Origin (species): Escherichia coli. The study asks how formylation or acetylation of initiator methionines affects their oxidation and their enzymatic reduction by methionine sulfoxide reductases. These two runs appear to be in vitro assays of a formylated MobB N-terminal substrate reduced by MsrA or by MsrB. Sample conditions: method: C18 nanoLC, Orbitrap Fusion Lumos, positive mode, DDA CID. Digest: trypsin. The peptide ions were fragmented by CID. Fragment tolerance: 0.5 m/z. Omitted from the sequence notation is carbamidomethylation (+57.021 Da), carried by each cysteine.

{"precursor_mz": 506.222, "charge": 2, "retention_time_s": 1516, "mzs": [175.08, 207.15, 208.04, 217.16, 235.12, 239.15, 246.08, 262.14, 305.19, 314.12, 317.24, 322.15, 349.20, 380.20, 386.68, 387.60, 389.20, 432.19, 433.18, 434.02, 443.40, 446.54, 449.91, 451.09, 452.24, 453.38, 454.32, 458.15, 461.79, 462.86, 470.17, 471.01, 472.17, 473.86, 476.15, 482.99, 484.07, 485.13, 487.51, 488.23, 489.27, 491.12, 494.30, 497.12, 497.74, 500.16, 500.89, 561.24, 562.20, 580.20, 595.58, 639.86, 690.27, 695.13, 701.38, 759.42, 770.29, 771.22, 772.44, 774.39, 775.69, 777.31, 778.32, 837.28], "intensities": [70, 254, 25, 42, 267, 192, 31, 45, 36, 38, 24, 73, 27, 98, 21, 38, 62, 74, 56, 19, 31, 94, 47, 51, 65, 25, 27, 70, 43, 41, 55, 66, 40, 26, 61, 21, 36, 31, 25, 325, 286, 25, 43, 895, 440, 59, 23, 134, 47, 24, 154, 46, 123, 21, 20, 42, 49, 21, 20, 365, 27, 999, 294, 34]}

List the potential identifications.
SFSEEDAAR
Estimated confidence: 99%
Also possible: none

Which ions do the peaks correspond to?
175.08: y1 | 246.08: y2 | 317.24: y3 | 432.19: y4 | 561.24: y5 | 690.27: y6 | 777.31: y7 | 235.12: b2 | 322.15: b3 | 451.09: b4 | 580.20: b5 | 837.28: b8 | 380.20: y7-H2O++ | 207.15: a2 | 497.12: prec-H2O++ | 778.32: y7 isotope

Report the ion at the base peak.
m/z 777.31 is due to y7, that is, the last 7 residues (SEEDAAR), charge 1+.

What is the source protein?
Adenylosuccinate lyase (purB, P0AB89), residues 73 to 81.

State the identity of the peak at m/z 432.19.
Peak m/z 432.19 -> y4: the last 4 residues (DAAR), charge 1+.

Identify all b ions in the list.
b2, b3, b4, b5 and b8.